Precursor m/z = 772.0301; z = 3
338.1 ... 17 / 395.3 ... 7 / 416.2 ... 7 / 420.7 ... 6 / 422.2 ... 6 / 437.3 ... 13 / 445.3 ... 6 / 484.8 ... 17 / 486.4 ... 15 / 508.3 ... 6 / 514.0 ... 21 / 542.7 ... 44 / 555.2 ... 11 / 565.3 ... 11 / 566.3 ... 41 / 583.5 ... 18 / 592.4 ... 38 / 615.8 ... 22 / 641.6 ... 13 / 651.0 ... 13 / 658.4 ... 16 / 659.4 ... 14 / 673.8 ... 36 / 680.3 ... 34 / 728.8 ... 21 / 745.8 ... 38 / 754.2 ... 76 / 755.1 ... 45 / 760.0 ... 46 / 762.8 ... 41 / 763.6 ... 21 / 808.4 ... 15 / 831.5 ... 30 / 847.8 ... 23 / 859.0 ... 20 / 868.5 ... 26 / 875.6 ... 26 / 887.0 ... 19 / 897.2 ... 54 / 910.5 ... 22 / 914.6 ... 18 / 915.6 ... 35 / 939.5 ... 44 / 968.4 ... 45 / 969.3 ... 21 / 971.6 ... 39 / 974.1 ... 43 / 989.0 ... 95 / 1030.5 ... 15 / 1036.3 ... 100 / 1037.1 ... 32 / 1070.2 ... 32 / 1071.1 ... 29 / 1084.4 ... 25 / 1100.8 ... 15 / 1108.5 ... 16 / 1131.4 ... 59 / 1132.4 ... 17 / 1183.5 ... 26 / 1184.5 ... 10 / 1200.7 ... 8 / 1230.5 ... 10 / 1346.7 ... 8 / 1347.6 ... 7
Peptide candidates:
1) LH(cam)FQMEQIVYC(cam)QDQVYR	40%
2) LHFQM(cam)EQIVYC(cam)QDQVYR	15%
3) LHFQME(cam)QIVYC(cam)QDQVYR	10%
4) (cam)-LHFQMEQIVYC(cam)QDQVYR	5%
Neutral mass: 2313.068 Da
Annotated peaks under the best match: 338.1: y2 | 422.2: b6(2+) | 437.3: y3 | 484.8: y7(2+) | 486.4: b7(2+) | 542.7: b8(2+) | 555.2: a4 | 565.3: y4 | 566.3: y8(2+) | 592.4: b9(2+) | 615.8: y9(2+) | 673.8: b10(2+) | 680.3: y5 | 754.2: b11(2+) | 808.4: y6 | 875.6: b13(2+) | 939.5: b14(2+) | 968.4: y7 | 969.3: y7 iso1 | 989.0: b15(2+) | 1070.2: b16(2+) | 1084.4: b8 | 1100.8: y16(2+) | 1131.4: y8 | 1132.4: y8 iso1 | 1183.5: b9 | 1184.5: b9 iso1 | 1230.5: y9 | 1346.7: b10 | 1347.6: b10 iso1

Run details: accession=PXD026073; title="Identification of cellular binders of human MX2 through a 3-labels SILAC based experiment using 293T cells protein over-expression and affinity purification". Sample origin: Homo sapiens. Conditions of this sample: strain: 293T; material: cell lysate; extract: streptavidin affinity purification. Digested with trypsin. These spectra were measured on LTQ Orbitrap Velos. Fragment m/z values are accurate only to about 0.5.